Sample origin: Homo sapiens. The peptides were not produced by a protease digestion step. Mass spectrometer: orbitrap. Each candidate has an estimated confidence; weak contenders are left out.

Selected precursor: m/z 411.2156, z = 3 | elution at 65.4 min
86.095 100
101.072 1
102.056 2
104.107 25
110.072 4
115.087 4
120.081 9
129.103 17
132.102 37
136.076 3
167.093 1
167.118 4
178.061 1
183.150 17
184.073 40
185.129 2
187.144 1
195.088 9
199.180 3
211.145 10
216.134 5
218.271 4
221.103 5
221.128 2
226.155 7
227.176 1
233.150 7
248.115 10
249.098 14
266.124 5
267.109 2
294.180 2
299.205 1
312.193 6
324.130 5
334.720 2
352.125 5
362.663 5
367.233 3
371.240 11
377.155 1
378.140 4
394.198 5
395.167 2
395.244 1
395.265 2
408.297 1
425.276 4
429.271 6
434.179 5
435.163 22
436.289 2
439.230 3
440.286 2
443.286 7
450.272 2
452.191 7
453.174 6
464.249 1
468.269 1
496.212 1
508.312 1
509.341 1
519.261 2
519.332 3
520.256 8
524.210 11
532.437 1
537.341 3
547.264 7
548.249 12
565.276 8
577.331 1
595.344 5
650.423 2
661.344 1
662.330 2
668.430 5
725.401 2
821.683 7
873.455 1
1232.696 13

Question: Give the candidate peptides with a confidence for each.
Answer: GHEEALSKFTL
Est. probability: 99%

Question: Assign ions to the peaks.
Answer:
86.095: L/I immonium
102.056: E immonium
110.072: H immonium
120.081: F immonium
132.102: y(1)
167.093: a(2)
195.088: b(2)
233.150: y(2)
324.130: b(3)
362.663: b(7)++
435.163: b(4)-H2O
453.174: b(4)
464.249: internal SKFT
496.212: a(5)
508.312: y(4)
524.210: b(5)
577.331: y(5)-H2O
595.344: y(5)

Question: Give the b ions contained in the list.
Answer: b2, b3, b4, b5 and b7.

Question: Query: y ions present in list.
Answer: y1, y2, y4 and y5.